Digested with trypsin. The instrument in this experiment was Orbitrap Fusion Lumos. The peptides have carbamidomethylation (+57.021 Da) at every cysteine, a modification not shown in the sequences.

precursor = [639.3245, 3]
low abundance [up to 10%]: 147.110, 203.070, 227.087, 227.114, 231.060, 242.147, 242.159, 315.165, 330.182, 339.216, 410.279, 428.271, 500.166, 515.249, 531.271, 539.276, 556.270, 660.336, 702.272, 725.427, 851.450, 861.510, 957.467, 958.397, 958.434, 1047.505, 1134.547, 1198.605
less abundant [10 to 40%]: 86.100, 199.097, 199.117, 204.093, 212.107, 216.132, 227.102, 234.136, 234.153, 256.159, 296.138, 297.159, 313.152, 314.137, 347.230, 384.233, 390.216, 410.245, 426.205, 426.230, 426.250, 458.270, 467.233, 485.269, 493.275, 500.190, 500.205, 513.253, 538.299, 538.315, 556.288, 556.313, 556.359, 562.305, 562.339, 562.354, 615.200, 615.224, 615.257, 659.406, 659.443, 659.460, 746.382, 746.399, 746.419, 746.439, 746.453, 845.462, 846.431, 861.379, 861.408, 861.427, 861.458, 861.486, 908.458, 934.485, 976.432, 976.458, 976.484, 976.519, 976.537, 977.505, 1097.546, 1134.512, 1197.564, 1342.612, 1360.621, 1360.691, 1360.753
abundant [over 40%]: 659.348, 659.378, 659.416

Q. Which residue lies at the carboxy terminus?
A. Lysine [K].

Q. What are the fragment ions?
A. y1 +K (147.110), y2 +S (234.153), y3 +L (347.230), y5 +SQ (562.305), y6 +P (659.378), y6++ (330.182), y7 +S (746.399), y8 +D (861.427), y9 +D (976.458), y10 +A (1047.505), y11 +S (1134.512), y13 +PE (1360.621), b3 +AAL (256.159), b4 +Q (384.233), b5 +T (485.269), b6 +A (556.313), y2-H2O (216.132), y4-NH3 (458.270), y9-H2O (958.434), y10-H2O++ (515.249), y13-H2O (1342.612), b6-H2O (538.299), b6-NH3 (539.276), b9-H2O (851.450), internal-PSQ (313.152), internal-PES (314.137), internal-PSQL (426.230), internal-PESAD (500.190), internal-PESADD (615.224)

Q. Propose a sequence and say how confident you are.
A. AALQTAPESADDSPSQLSK
Confidence: 99%
Other contenders: none

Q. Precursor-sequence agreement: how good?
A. Theoretical m/z 639.3130; mass error +18.0 ppm.